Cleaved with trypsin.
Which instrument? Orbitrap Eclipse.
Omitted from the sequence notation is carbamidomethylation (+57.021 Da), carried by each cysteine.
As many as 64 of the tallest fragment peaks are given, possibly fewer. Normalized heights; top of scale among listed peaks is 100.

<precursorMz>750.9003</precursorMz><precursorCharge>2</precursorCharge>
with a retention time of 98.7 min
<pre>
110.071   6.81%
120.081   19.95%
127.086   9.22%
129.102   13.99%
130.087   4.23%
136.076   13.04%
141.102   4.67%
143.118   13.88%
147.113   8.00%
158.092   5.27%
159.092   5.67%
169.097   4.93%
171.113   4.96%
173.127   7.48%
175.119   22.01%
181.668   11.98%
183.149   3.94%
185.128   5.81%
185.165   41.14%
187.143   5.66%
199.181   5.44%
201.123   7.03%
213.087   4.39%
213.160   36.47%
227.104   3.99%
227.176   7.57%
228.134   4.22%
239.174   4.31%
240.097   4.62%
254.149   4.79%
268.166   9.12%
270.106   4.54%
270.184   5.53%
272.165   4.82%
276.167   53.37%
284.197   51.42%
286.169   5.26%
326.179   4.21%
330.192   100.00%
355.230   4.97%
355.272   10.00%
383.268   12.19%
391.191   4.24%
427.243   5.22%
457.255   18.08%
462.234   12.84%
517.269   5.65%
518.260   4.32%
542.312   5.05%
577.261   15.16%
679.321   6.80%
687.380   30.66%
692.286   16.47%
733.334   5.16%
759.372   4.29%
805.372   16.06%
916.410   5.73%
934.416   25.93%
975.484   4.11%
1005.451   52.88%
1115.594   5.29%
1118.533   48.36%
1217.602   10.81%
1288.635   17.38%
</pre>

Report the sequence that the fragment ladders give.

Charge 2+ and m/z 750.9003 put the neutral mass of the precursor at 1499.786 Da.

y ladder, read from the C-terminal end, beginning with water plus a proton (19.018):
y1 175.119: +156.101 = R
y2 276.167: +101.048 = T
y3 391.191: +115.024 = D
y4 462.234: +71.043 = A
y5 577.261: +115.027 = D
y6 692.286: +115.025 = D
y7 805.372: +113.086 = L/I
y8 934.416: +129.044 = E
y9 1005.451: +71.035 = A
y10 1118.533: +113.082 = L/I
y11 1217.602: +99.069 = V
y12 1288.635: +71.033 = A
Delta (MH+ - last y): 212.16 = a gap, perhaps L/I + V

Series: b; read from: N-terminus; start: a proton (1.007):
b2 213.160: +212.153 = a gap, perhaps L/I + V
b3 284.197: +71.037 = A
b4 383.268: +99.071 = V

Result: <212.153>AVLAELDDADTR, incomplete where a mass is shown. Any L could be I.

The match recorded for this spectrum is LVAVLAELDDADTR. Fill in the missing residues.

The gap of 212.153 is LV, calculated 212.152.
Whole peptide: calculated 1499.783 Da, measured 1499.786.

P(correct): 0.99
Annotation: {"175.119": "y1", "276.167": "y2", "391.191": "y3", "462.234": "y4", "577.261": "y5", "692.286": "y6", "805.372": "y7", "934.416": "y8", "1005.451": "y9", "1118.533": "y10", "1217.602": "y11", "1288.635": "y12", "213.160": "b2", "284.197": "b3", "383.268": "b4", "158.092": "y1-NH3", "916.410": "y8-H2O", "185.165": "a2", "355.272": "a4", "143.118": "internal VA-CO", "171.113": "internal VA", "185.128": "internal LA", "270.184": "internal VAV"}